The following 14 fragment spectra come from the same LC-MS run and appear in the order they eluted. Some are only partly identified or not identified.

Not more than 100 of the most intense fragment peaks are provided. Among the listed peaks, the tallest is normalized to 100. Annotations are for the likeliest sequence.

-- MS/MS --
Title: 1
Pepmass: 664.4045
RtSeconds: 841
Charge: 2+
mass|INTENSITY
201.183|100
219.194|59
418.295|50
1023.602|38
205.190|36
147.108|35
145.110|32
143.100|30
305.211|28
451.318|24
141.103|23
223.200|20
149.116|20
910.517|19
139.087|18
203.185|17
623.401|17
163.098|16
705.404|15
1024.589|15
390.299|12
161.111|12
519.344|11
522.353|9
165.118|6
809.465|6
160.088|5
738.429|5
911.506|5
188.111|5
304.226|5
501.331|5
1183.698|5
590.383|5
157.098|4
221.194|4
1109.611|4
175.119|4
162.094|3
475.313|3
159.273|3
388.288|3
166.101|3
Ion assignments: 451.318 (y1 +K[iTRAQ8plex]), 522.353 (y2 +A), 623.401 (y3 +T), 738.429 (y4 +D), 809.465 (y5 +A), 910.517 (y6 +T), 418.295 (b1 +[iTRAQ8plex]-L), 519.344 (b2 +T), 590.383 (b3 +A), 705.404 (b4 +D), 501.331 (b2-H2O), 390.299 (a1), 305.211 (intact tag)
Candidates, best first:
1. [iTRAQ8plex]-LTADTAK[iTRAQ8plex]: 0.99
Bond coverage: 6 of 6

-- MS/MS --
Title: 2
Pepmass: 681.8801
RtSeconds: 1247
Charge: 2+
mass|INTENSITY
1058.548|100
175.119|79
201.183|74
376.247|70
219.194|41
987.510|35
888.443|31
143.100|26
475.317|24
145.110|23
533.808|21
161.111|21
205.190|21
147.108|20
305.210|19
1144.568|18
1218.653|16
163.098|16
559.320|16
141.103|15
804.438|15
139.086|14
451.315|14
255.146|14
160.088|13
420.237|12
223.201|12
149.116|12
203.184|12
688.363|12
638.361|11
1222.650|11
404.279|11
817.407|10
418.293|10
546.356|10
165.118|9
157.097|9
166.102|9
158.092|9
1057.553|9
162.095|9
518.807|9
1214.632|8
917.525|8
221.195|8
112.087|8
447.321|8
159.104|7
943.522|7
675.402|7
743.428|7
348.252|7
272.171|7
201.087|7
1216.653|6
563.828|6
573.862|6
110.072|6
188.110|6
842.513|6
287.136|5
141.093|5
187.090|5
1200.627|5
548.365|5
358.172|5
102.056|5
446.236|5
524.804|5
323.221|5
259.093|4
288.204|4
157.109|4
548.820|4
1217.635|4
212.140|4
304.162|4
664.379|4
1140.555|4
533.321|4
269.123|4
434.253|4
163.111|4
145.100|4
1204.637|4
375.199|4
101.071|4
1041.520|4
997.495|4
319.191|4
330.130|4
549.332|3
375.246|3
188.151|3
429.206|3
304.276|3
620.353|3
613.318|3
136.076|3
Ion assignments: 175.119 (y1 +R), 304.162 (y2 +E), 375.199 (y3 +A), 446.236 (y4 +A), 559.320 (y5 +L), 688.363 (y6 +E), 817.407 (y7 +E), 888.443 (y8 +A), 987.510 (y9 +V), 376.247 (b1 +[iTRAQ8plex]-A), 475.317 (b2 +V), 546.356 (b3 +A), 675.402 (b4 +E), 804.438 (b5 +E), 917.525 (b6 +L), 157.109 (y1-H2O), 158.092 (y1-NH3), 287.136 (y2-NH3), 358.172 (y3-NH3), 429.206 (y4-NH3), 348.252 (a1), 447.321 (a2), 330.130 (int AEE), 102.056 (E immonium), 112.087 (R-NH3 immonium), 305.210 (intact tag)
Candidates, best first:
1. [iTRAQ8plex]-AVAEELAAER: 0.99
Bond coverage: 9 of 9

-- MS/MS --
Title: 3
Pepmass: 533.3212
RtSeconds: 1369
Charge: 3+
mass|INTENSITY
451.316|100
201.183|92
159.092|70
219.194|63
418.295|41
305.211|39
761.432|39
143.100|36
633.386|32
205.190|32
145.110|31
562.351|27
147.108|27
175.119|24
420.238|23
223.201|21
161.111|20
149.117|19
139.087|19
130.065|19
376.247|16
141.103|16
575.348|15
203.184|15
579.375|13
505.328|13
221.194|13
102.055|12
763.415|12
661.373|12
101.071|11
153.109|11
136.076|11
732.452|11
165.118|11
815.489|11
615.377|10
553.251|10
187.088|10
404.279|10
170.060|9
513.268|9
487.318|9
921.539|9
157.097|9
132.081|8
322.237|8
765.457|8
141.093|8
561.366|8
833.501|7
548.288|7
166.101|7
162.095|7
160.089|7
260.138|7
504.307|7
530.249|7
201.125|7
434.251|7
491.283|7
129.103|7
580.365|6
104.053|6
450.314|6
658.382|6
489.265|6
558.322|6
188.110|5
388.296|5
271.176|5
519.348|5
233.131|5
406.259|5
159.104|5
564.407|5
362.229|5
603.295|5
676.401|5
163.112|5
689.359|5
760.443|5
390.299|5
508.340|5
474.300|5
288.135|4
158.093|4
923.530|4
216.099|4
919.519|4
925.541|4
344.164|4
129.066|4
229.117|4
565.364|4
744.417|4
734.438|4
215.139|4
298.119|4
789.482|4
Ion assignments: 451.316 (y1 +K[iTRAQ8plex]), 579.375 (y2 +Q), 765.457 (y3 +W), 418.295 (b1 +[iTRAQ8plex]-I), 505.328 (b2 +S), 633.386 (b3 +Q), 732.452 (b4 +V), 833.501 (b5 +T), 561.366 (y2-H2O), 562.351 (y2-NH3), 487.318 (b2-H2O), 615.377 (b3-H2O), 815.489 (b5-H2O), 390.299 (a1), 101.071 (Q immonium), 159.092 (W immonium), 305.211 (intact tag)
Candidates, best first:
1. [iTRAQ8plex]-ISQVTWQK[iTRAQ8plex]: 0.99
Bond coverage: 7 of 7

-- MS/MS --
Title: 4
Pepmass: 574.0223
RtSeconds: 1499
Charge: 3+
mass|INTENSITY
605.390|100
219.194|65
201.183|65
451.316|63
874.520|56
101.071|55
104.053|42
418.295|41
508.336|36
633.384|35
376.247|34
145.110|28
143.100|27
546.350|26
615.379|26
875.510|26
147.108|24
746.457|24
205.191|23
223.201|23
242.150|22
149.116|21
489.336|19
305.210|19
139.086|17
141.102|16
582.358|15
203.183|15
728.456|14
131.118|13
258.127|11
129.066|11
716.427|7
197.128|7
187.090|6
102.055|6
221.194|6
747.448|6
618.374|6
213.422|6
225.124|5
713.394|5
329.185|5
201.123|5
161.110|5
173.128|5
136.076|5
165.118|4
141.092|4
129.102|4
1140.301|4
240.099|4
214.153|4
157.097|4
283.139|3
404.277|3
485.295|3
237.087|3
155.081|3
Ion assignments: 451.316 (y1 +K[iTRAQ8plex]), 508.336 (y2 +G), 605.390 (y3 +P), 418.295 (b1 +[iTRAQ8plex]-L), 546.350 (b2 +Q), 633.384 (b3 +S), 746.457 (b4 +L), 874.520 (b5 +Q), 716.427 (y4-NH3), 615.379 (b3-H2O), 728.456 (b4-H2O), 283.139 (int QPG), 101.071 (Q immonium), 305.210 (intact tag)
Candidates, best first:
1. [iTRAQ8plex]-LQSLQLQPGK[iTRAQ8plex]: 0.99
Bond coverage: 8 of 9

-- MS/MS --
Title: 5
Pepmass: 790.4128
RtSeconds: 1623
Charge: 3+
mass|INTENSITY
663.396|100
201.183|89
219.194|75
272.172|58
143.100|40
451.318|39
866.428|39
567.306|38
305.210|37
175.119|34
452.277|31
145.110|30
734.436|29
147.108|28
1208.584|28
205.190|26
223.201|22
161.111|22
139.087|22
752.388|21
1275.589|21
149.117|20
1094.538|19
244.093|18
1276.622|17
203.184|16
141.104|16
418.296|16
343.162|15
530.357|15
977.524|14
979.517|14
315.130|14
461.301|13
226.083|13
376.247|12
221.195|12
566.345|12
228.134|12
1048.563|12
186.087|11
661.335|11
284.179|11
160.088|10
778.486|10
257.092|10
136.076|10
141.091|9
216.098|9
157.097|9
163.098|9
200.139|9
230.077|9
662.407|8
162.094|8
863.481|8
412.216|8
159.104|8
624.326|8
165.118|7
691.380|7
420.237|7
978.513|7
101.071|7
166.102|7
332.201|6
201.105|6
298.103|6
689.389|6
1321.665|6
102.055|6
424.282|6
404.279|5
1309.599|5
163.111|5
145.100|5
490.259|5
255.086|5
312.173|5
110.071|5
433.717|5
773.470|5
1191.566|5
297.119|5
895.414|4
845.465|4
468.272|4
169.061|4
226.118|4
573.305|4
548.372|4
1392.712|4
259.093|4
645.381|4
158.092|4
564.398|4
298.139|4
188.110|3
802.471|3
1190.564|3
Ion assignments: 566.345 (y2 +K[iTRAQ8plex]D), 663.396 (y3 +P), 332.201 (y3++), 734.436 (y4 +A), 863.481 (y5 +E), 977.524 (y6 +N), 1048.563 (y7 +A), 452.277 (b1 +[iTRAQ8plex]-F), 567.306 (b2 +D), 624.326 (b3 +G), 752.388 (b4 +Q), 866.428 (b5 +N), 979.517 (b6 +L), 1094.538 (b7 +D), 1208.584 (b8 +N), 1321.665 (b9 +L), 1392.712 (b10 +A), 645.381 (y3-H2O), 845.465 (y5-H2O), 1190.564 (b8-H2O), 1191.566 (b8-NH3), 424.282 (a1), 297.119 (int ANE-H2O), 298.139 (int EAP), 315.130 (int ANE), 343.162 (int NLD), 101.071 (Q immonium), 102.055 (E immonium), 305.210 (intact tag)
Candidates, best first:
1. [iTRAQ8plex]-FDGQNLDNLANEAPK[iTRAQ8plex]D: 0.99
Bond coverage: 14 of 15

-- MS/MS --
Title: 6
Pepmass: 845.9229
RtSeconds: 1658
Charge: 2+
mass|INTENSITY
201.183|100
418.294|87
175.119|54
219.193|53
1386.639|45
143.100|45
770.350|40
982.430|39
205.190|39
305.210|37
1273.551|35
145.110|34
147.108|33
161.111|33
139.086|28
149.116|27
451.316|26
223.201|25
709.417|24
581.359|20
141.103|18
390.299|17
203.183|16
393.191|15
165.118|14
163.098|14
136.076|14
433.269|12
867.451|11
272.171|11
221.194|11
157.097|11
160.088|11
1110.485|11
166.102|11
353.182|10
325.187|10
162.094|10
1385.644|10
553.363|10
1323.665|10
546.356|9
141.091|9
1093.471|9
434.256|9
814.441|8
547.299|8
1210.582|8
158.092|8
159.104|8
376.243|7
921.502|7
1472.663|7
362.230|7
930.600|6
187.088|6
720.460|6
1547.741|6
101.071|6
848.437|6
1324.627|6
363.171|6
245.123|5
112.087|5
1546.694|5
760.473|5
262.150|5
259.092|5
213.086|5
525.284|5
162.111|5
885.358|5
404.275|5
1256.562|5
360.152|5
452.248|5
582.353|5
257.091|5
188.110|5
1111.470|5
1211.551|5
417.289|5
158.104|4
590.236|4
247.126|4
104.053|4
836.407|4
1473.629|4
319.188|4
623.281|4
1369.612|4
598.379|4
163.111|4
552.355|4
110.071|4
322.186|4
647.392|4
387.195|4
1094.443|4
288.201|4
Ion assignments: 175.119 (y1 +R), 262.150 (y2 +S), 393.191 (y3 +M), 623.281 (y5 +TE), 770.350 (y6 +F), 982.430 (y8 +PD), 1110.485 (y9 +Q), 1273.551 (y10 +Y), 418.294 (b1 +[iTRAQ8plex]-L), 581.359 (b2 +Y), 709.417 (b3 +Q), 921.502 (b5 +PD), 158.092 (y1-NH3), 245.123 (y2-NH3), 390.299 (a1), 553.363 (a2), 360.152 (int PDF), 101.071 (Q immonium), 104.053 (M immonium), 112.087 (R-NH3 immonium), 136.076 (Y immonium), 305.210 (intact tag)
Candidates, best first:
1. [iTRAQ8plex]-LYQPDFTEMSR: 0.99
Bond coverage: 8 of 10

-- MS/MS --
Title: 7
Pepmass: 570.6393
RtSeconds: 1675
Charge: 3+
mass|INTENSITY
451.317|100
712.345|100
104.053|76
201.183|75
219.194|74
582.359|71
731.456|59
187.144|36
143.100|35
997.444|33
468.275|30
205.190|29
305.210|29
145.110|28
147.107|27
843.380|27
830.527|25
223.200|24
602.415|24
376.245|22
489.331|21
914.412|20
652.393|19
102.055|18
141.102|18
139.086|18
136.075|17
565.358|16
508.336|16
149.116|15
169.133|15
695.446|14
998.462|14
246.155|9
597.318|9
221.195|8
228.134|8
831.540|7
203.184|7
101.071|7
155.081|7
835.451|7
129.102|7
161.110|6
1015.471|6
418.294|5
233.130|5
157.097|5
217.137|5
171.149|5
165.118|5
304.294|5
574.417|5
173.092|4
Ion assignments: 451.317 (y1 +K[iTRAQ8plex]), 582.359 (y2 +M), 695.446 (y3 +L), 468.275 (b1 +[iTRAQ8plex]-Y), 597.318 (b2 +E), 712.345 (b3 +D), 843.380 (b4 +M), 914.412 (b5 +A), 1015.471 (b6 +T), 102.055 (E immonium), 104.053 (M immonium), 136.075 (Y immonium), 305.210 (intact tag)
Candidates, best first:
1. [iTRAQ8plex]-YEDMATLMK[iTRAQ8plex]: 0.99
Bond coverage: 8 of 8
Likely co-fragmented peptide: [iTRAQ8plex]-ALLEVVQSGGK[iTRAQ8plex], 3+, precursor 570.35. Ions: 489.331 (b2), 508.336 (y2), 565.358 (y3), 602.415 (b3), 652.393 (y4), 731.456 (b4), 830.527 (b5)

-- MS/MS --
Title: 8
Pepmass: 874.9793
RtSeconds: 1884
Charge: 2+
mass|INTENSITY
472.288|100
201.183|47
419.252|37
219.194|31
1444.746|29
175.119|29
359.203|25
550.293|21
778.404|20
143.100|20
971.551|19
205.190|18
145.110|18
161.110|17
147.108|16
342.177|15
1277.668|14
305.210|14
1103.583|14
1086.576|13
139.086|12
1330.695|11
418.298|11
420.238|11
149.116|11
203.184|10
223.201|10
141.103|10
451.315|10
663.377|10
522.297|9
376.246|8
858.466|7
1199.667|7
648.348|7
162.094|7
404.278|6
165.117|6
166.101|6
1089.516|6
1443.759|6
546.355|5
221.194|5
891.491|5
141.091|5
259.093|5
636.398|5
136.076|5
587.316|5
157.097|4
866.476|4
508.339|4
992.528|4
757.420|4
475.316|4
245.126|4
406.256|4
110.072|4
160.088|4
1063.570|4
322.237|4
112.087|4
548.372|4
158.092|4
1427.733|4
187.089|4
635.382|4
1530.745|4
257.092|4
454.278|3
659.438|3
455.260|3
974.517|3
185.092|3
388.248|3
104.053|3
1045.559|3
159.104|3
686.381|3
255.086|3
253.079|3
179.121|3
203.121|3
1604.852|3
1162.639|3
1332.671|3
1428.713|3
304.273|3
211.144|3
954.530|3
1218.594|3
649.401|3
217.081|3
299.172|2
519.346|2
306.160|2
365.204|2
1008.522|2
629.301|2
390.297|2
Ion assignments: 175.119 (y1 +R), 359.203 (y3 +PS), 472.288 (y4 +I), 587.316 (y5 +D), 686.381 (y6 +V), 757.420 (y7 +A), 858.466 (y8 +T), 971.551 (y9 +L), 1086.576 (y10 +D), 1199.667 (y11 +I), 1330.695 (y12 +M), 419.252 (b1 +[iTRAQ8plex]-N), 550.293 (b2 +M), 663.377 (b3 +I), 778.404 (b4 +D), 891.491 (b5 +L), 992.528 (b6 +T), 1063.570 (b7 +A), 1162.639 (b8 +V), 1277.668 (b9 +D), 158.092 (y1-NH3), 245.126 (y2-NH3), 342.177 (y3-NH3), 454.278 (y4-H2O), 455.260 (y4-NH3), 954.530 (y9-NH3), 974.517 (b6-H2O), 1045.559 (b7-H2O), 522.297 (a2), 635.382 (a3), 866.476 (p-NH3++), 157.097 (int PS-CO), 185.092 (int PS), 211.144 (int IP), 104.053 (M immonium), 112.087 (R-NH3 immonium), 305.210 (intact tag)
Candidates, best first:
1. [iTRAQ8plex]-NMIDLTAVDIPSR: 0.99
Bond coverage: 11 of 12

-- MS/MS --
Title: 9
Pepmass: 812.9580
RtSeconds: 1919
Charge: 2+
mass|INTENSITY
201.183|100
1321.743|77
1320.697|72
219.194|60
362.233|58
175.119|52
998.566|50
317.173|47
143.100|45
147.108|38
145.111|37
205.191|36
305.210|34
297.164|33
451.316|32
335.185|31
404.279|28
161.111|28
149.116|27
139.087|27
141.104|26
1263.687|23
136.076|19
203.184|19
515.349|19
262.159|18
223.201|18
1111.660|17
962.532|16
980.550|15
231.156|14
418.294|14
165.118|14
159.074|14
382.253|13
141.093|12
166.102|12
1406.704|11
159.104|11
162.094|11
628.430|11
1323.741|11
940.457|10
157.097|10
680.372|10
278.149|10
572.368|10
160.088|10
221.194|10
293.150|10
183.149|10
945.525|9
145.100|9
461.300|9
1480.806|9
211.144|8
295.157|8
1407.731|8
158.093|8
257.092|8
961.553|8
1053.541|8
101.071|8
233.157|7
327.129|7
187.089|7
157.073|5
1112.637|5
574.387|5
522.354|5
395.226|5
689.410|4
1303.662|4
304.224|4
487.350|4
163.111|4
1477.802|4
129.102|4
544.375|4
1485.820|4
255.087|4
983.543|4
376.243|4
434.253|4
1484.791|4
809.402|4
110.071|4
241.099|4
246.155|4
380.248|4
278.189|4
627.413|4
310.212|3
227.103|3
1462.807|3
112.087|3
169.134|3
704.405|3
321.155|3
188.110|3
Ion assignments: 175.119 (y1 +R), 680.372 (y5), 809.402 (y6 +E), 940.457 (y7 +M), 1053.541 (y8 +I), 1263.687 (y10 +PI), 362.233 (b1 +[iTRAQ8plex]-G), 572.368 (b3 +PI), 945.525 (b6 +IME), 158.093 (y1-NH3), 321.155 (y2-NH3), 544.375 (a3), 101.071 (Q immonium), 112.087 (R-NH3 immonium), 136.076 (Y immonium), 305.210 (intact tag)
Candidates, best first:
1. [iTRAQ8plex]-GPIIMELQTYR: 0.45
2. [iTRAQ8plex]-GPILMELQTYR: 0.45

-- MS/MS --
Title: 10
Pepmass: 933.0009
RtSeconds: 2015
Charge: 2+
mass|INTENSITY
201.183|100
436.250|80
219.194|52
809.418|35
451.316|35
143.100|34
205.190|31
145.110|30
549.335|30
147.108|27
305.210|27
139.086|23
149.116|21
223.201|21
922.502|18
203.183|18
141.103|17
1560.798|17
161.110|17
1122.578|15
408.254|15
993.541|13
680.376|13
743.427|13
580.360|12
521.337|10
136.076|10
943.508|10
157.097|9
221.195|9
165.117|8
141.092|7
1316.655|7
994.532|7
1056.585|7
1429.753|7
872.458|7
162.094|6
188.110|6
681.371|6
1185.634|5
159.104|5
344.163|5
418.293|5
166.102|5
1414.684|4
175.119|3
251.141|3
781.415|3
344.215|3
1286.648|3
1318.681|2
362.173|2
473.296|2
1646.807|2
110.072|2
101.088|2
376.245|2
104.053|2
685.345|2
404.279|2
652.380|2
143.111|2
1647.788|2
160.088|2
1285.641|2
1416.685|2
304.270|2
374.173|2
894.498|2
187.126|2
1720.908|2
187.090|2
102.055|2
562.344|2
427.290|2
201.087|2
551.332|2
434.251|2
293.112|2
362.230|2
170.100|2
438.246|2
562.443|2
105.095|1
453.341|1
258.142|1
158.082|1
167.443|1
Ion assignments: 451.316 (y1 +K[iTRAQ8plex]), 580.360 (y2 +E), 743.427 (y3 +Y), 872.458 (y4 +E), 943.508 (y5 +A), 1056.585 (y6 +L), 1185.634 (y7 +E), 1316.655 (y8 +M), 1429.753 (y9 +I), 436.250 (b1 +[iTRAQ8plex]-M), 549.335 (b2 +I), 680.376 (b3 +M), 809.418 (b4 +E), 922.502 (b5 +L), 993.541 (b6 +A), 1122.578 (b7 +E), 1285.641 (b8 +Y), 1414.684 (b9 +E), 562.344 (y2-H2O), 408.254 (a1), 521.337 (a2), 652.380 (a3), 374.173 (int IME), 102.055 (E immonium), 104.053 (M immonium), 136.076 (Y immonium), 305.210 (intact tag), 1286.648 (b8 13C)
Candidates, best first:
1. [iTRAQ8plex]-MIMELAEYEK[iTRAQ8plex]: 0.99
Bond coverage: 9 of 9

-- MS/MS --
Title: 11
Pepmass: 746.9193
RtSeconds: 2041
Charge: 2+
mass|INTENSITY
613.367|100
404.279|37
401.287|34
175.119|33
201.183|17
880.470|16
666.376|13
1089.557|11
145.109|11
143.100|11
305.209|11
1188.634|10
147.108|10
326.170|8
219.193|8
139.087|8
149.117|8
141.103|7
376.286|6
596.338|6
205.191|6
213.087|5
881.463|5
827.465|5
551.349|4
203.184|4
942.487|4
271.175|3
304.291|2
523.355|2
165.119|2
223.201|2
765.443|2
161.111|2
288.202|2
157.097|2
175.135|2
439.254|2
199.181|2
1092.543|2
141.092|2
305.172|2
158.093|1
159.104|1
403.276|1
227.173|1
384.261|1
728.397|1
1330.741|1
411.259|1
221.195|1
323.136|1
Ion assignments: 175.119 (y1 +R), 288.202 (y2 +I), 401.287 (y3 +L), 613.367 (y5 +PD), 728.397 (y6 +D), 827.465 (y7 +V), 942.487 (y8 +D), 1089.557 (y9 +F), 404.279 (b1 +[iTRAQ8plex]-V), 551.349 (b2 +F), 666.376 (b3 +D), 765.443 (b4 +V), 880.470 (b5 +D), 1092.543 (b7 +PD), 158.093 (y1-NH3), 271.175 (y2-NH3), 384.261 (y3-NH3), 596.338 (y5-NH3), 376.286 (a1), 523.355 (a2), 199.181 (int LI-CO), 213.087 (int DP), 227.173 (int LI), 326.170 (int PDL), 439.254 (int PDLI)
Candidates, best first:
1. [iTRAQ8plex]-VFDVDPDLIR: 0.99
Bond coverage: 8 of 9

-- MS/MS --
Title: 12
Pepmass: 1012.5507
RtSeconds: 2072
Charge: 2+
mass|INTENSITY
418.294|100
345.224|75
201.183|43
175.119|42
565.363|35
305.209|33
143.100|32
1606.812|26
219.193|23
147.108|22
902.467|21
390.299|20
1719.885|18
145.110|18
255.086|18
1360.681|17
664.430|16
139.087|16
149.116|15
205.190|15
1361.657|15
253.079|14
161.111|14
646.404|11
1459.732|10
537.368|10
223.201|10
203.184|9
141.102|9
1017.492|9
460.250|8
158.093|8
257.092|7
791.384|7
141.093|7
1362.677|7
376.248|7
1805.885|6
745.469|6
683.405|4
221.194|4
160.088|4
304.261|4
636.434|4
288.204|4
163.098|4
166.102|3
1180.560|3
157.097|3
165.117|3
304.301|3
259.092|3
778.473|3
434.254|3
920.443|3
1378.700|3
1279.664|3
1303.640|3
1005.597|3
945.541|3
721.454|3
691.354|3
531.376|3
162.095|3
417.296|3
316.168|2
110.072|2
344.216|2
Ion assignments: 175.119 (y1 +R), 288.204 (y2 +L), 345.224 (y3 +G), 460.250 (y4 +D), 791.384 (y7 +TTE), 920.443 (y8 +E), 1303.640 (y12), 1360.681 (y13 +G), 1459.732 (y14 +V), 1606.812 (y15 +F), 418.294 (b1 +[iTRAQ8plex]-L), 565.363 (b2 +F), 664.430 (b3 +V), 721.454 (b4 +G), 778.473 (b5 +G), 1005.597 (b7 +LN), 158.093 (y1-NH3), 1719.885 (b14-NH3), 390.299 (a1), 537.368 (a2), 636.434 (a3), 157.097 (int VG), 305.209 (intact tag)
Candidates, best first:
1. [iTRAQ8plex]-LFVGGLNVETTEDGLR: 0.99
Bond coverage: 12 of 15

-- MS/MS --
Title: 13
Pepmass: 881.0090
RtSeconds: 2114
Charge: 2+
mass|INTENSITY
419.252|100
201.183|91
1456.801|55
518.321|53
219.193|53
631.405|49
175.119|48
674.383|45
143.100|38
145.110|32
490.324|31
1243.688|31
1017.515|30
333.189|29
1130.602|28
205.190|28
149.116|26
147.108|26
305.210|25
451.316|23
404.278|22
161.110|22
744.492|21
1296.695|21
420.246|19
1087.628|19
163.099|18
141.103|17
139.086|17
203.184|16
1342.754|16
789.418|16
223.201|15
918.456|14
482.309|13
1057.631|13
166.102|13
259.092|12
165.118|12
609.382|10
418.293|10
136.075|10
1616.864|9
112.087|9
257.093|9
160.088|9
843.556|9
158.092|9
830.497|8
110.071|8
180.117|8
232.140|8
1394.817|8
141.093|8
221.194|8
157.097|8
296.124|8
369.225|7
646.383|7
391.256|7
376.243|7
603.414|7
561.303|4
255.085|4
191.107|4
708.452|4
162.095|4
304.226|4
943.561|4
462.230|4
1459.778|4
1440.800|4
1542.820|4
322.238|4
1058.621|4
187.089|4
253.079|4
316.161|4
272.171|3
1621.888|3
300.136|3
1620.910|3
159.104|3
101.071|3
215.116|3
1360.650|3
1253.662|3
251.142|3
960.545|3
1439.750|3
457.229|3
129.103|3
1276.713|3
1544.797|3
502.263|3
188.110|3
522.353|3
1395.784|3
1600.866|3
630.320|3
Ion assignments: 175.119 (y1 +R), 232.140 (y2 +G), 333.189 (y3 +T), 462.230 (y4 +E), 561.303 (y5 +V), 674.383 (y6 +I), 789.418 (y7 +D), 918.456 (y8 +E), 1017.515 (y9 +V), 1130.602 (y10 +I), 1243.688 (y11 +L), 1342.754 (y12 +V), 419.252 (b1 +[iTRAQ8plex]-N), 518.321 (b2 +V), 631.405 (b3 +L), 744.492 (b4 +I), 843.556 (b5 +V), 1087.628 (b7 +ED), 158.092 (y1-NH3), 215.116 (y2-NH3), 316.161 (y3-NH3), 391.256 (a1), 490.324 (a2), 603.414 (a3), 457.229 (int IVED), 112.087 (R-NH3 immonium), 305.210 (intact tag)
Candidates, best first:
1. [iTRAQ8plex]-NVLIVEDIVETGR: 0.99
Bond coverage: 12 of 12

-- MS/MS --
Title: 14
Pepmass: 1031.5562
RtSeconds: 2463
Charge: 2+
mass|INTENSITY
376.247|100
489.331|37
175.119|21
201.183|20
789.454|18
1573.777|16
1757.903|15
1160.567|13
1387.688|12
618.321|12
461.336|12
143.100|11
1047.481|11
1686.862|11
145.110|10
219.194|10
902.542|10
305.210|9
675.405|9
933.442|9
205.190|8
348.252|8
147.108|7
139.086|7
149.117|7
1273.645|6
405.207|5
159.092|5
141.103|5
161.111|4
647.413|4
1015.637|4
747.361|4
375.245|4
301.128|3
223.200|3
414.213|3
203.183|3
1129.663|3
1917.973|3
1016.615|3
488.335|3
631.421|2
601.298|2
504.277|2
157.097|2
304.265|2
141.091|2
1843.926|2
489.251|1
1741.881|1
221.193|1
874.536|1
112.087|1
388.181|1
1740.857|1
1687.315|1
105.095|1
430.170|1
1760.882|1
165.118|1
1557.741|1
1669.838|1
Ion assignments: 175.119 (y1 +R), 405.207 (y3 +TE), 504.277 (y4 +V), 618.321 (y5 +N), 747.361 (y6 +E), 933.442 (y7 +W), 1047.481 (y8 +N), 1160.567 (y9 +I), 1273.645 (y10 +I), 1387.688 (y11 +N), 1573.777 (y12 +W), 1686.862 (y13 +I), 376.247 (b1 +[iTRAQ8plex]-A), 489.331 (b2 +I), 675.405 (b3 +W), 789.454 (b4 +N), 902.542 (b5 +I), 1015.637 (b6 +I), 1129.663 (b7 +N), 388.181 (y3-NH3), 601.298 (y5-NH3), 1669.838 (y13-NH3), 348.252 (a1), 461.336 (a2), 647.413 (a3), 301.128 (int WN), 414.213 (int IWN), 430.170 (int NWE), 112.087 (R-NH3 immonium), 159.092 (W immonium), 305.210 (intact tag)
Candidates, best first:
1. [iTRAQ8plex]-AIWNIINWENVTER: 0.99
Bond coverage: 12 of 13

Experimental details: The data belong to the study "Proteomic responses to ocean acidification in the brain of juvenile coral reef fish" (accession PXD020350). The specimen is from Acanthochromis polyacanthus. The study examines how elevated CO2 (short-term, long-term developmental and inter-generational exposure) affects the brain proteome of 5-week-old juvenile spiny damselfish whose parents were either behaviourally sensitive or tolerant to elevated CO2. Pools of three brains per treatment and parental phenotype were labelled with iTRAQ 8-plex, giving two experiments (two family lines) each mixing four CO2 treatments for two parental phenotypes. Sample details: material: whole brain; time: juvenile, 5 weeks old; extract: protein, tryptic peptides, SCX fractionated; mixed channels: control and elevated CO2 (short-term, long-term, inter-generational) for sensitive and tolerant parental phenotypes. Digestion was done with trypsin. Spectra from Q Exactive HF.